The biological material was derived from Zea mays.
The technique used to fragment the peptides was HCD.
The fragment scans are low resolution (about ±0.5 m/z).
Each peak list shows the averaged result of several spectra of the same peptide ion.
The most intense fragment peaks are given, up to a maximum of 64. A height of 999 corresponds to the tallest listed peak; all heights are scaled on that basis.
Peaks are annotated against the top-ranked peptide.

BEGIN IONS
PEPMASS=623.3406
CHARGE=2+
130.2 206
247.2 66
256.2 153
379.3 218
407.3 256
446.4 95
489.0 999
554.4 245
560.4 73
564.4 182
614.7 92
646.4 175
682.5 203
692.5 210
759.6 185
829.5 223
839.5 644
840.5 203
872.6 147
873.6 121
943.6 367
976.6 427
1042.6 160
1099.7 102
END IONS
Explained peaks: 564.4 y5, 692.5 y6, 839.5 y7, 976.6 y8, 489.0 y8²⁺, 407.3 b4, 554.4 b5, 682.5 b6, 829.5 b7, 943.6 b8, 1042.6 b9, 1099.7 b10, 130.2 y1-NH3, 379.3 a4, 614.7 parent-H2O²⁺, 840.5 y7 isotope
Candidate: GLVHFQFNVGK (0.99)
PTMs: none; Molecular formula: C59H88N16O14